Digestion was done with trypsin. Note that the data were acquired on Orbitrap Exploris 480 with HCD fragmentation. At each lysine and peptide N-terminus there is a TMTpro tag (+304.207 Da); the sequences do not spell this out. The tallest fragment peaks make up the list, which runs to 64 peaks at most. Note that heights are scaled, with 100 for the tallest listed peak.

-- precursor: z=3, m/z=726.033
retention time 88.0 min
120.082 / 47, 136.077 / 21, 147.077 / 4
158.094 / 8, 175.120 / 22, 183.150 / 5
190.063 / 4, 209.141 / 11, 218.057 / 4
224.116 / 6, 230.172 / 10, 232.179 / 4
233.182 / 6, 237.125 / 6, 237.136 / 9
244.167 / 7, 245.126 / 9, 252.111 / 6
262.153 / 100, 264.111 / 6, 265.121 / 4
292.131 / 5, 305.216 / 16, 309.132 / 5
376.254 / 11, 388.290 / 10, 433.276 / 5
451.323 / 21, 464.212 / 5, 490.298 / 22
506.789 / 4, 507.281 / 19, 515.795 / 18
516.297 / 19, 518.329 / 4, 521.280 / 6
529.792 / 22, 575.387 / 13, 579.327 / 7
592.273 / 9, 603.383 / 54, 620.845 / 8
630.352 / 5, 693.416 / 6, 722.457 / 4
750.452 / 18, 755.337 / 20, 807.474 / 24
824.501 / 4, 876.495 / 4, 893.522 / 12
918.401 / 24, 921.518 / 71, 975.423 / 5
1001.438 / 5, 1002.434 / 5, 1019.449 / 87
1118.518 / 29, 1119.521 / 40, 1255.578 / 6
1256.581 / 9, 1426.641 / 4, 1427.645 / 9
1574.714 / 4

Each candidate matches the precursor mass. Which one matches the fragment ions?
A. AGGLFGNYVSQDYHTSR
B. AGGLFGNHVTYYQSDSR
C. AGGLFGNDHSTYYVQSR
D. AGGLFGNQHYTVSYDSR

Answer: B
b and y ion matches: 11 for A, 19 for B, 11 for C and 11 for D.

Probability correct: 99%
Fragment ions:
* 175.120 = y1
* 262.153 = y2
* 464.212 = y4
* 592.273 = y5
* 755.337 = y6
* 918.401 = y7
* 1019.449 = y8
* 1118.518 = y9
* 1255.578 = y10
* 1426.641 = y12
* 376.254 = b1
* 433.276 = b2
* 490.298 = b3
* 603.383 = b4
* 750.452 = b5
* 807.474 = b6
* 921.518 = b7
* 529.792 = b8^2
* 579.327 = b9^2
* 158.094 = y1-17
* 245.126 = y2-17
* 1001.438 = y8-18
* 521.280 = b8-17^2
* 620.845 = b10-18^2
* 575.387 = a4
* 722.457 = a5
* 893.522 = a7
* 209.141 = internal HV-28
* 224.116 = internal NH-28
* 237.125 = internal TY-28
* 237.136 = internal HV
* 252.111 = internal NH
* 265.121 = internal TY
* 292.131 = internal YQ
* 309.132 = internal GNH
* 120.082 = imm. F
* 136.077 = imm. Y
* 305.216 = tag ion
* 1002.434 = y8-18+i
* 1119.521 = y9+i
* 1256.581 = y10+i